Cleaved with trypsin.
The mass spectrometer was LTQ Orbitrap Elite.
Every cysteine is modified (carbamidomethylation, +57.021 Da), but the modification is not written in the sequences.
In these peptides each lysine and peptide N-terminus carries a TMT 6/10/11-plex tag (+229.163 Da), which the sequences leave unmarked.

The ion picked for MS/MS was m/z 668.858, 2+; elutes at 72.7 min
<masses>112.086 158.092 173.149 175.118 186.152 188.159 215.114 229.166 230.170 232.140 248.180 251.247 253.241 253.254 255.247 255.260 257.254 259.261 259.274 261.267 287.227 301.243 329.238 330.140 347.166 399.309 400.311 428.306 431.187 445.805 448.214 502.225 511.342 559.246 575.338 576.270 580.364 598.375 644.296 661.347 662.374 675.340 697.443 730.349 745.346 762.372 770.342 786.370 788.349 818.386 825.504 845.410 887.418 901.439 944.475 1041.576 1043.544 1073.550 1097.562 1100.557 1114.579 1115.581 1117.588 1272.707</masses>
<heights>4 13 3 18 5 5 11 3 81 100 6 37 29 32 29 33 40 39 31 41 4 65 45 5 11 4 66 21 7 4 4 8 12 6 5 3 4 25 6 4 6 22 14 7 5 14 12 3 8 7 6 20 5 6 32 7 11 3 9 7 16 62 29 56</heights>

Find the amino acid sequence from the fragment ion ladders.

The precursor sits at m/z 668.858 with charge 2+, so the neutral mass is 1335.701 Da.

y ions in order from the C-terminus, measured from water plus a proton (19.018):
y1 175.118: +156.100 = R
y2 232.140: +57.022 = G
y3 347.166: +115.026 = D
y4 448.214: +101.048 = T
y5 576.270: +128.056 = Q
y6 675.340: +99.070 = V
y7 762.372: +87.032 = S
Final y -> MH+: 574.34 = residues not identified by this step

Stepping through the b ions from the N-terminus, beginning from a proton (1.007):
b1 329.238: +328.231 = V with the terminal +229.16
b2 428.306: +99.068 = V
b3 575.338: +147.032 = M(+15.99)
b4 662.374: +87.036 = S

The matched sequence, VVM(+15.99)SVQTDGR, has a theoretical mass of 1335.702 Da.

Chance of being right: 0.99
Annotation:
175.118: y1
232.140: y2
347.166: y3
448.214: y4
576.270: y5
675.340: y6
762.372: y7
329.238: b1
428.306: b2
575.338: b3
662.374: b4
158.092: y1-NH3
215.114: y2-NH3
330.140: y3-NH3
431.187: y4-NH3
559.246: y5-NH3
745.346: y7-NH3
845.410: y8-CH4SO
944.475: y9-CH4SO
511.342: b3-CH4SO
598.375: b4-CH4SO
697.443: b5-CH4SO
825.504: b6-CH4SO
1041.576: b8-CH4SO
301.243: a1
400.311: a2
112.086: imm(R-NH3)
230.170: tag ion